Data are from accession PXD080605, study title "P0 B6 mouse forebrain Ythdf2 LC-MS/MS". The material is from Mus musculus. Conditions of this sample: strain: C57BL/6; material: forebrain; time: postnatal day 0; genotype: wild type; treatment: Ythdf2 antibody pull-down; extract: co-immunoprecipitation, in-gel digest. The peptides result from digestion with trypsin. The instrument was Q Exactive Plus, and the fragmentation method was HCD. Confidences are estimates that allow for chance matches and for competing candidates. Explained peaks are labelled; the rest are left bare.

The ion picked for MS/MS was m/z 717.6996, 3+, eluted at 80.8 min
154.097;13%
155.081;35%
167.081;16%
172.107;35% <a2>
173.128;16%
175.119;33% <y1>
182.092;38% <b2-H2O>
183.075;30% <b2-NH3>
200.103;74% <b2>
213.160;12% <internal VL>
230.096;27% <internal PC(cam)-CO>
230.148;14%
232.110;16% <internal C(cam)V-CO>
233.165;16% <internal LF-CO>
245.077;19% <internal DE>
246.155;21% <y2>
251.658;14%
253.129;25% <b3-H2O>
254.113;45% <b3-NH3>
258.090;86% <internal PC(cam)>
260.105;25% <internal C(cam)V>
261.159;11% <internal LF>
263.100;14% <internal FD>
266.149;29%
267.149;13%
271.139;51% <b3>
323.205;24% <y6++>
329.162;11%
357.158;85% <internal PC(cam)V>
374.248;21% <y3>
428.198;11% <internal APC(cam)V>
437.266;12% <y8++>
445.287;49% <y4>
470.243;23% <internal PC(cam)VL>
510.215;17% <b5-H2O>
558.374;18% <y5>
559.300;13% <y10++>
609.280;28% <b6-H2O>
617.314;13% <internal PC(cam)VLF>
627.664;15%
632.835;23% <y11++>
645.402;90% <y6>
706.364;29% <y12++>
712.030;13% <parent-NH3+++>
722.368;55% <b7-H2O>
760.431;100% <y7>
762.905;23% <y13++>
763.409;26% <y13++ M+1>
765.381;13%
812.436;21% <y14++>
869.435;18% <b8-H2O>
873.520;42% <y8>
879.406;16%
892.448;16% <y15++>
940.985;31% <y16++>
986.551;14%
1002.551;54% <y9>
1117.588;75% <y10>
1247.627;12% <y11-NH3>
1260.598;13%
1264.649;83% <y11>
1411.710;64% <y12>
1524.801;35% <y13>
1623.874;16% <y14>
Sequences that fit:
* QAAPC(cam)VLFFDELDSIAKAR - 0.99
Mass error: -2.8 ppm
Matched intensity: 88%
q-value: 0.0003
Organism: Mus musculus